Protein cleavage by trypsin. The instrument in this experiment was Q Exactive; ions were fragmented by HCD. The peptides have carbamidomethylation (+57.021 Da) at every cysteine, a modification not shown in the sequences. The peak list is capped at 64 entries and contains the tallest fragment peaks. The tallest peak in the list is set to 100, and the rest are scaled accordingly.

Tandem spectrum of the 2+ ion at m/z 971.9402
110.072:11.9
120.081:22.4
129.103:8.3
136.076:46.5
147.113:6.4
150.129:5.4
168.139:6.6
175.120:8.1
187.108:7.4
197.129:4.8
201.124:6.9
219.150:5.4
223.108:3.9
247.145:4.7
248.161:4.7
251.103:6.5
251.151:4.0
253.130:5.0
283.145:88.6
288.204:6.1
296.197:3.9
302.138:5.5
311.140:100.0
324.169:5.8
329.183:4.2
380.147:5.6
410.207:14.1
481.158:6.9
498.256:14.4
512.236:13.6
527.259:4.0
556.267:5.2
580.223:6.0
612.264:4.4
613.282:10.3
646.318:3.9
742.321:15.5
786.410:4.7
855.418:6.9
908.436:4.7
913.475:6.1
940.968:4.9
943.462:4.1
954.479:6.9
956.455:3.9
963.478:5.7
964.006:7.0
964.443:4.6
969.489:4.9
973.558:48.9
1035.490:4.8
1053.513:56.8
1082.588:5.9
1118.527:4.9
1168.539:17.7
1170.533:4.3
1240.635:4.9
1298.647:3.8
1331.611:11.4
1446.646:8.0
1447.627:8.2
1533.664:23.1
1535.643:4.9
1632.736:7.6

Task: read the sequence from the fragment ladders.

For the precursor at m/z 971.9402 in charge state 2+, the neutral mass is 1941.866 Da.

In the y series, reading runs from the C-terminus and begins at water plus a proton (19.018):
y1 147.113: +128.095 = K
y2 248.161: +101.048 = T
y4 498.256: +250.095 = a gap consistent with S + Y
y5 613.282: +115.026 = D
y6 742.321: +129.039 = E
y7 855.418: +113.097 = L/I
y8 956.455: +101.037 = T
y9 1053.513: +97.058 = P
y10 1168.539: +115.026 = D
y11 1331.611: +163.072 = Y
y12 1446.646: +115.035 = D
y13 1533.664: +87.018 = S
y14 1632.736: +99.072 = V
From the last y ion to the intact peptide (MH+): 310.14 = a gap consistent with F + Y

Take a proton (1.007) as the start and read the b series from the N-terminus:
b2 311.140: +310.133 = a gap consistent with F + Y
b3 410.207: +99.067 = V
b5 612.264: +202.057 = a gap consistent with D + S

Result: [gap 310.133]VSDYDPTLED[gap 250.095]TK, incomplete where a mass is shown. Each L may be isoleucine.

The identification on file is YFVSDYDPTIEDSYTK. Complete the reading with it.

Gap 310.133 -> YF (310.132)
Gap 250.095 -> SY (250.095)
The peptide's calculated mass is 1941.852 Da.

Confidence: 99%
Labelled peaks:
- 120.08: immonium F
- 129.10: y1-H2O
- 136.08: immonium Y
- 147.11: y1
- 187.11: internal VS
- 219.15: internal FV-CO
- 223.11: internal SY-CO
- 247.15: internal FV
- 248.16: y2
- 251.10: internal SY
- 283.15: a2
- 311.14: b2
- 410.21: b3
- 481.16: internal SDYD
- 498.26: y4
- 527.26: y9²⁺
- 612.26: b5
- 613.28: y5
- 742.32: y6
- 855.42: y7
- 956.46: y8
- 1035.49: y9-H2O
- 1053.51: y9
- 1168.54: y10
- 1331.61: y11
- 1446.65: y12
- 1533.66: y13
- 1632.74: y14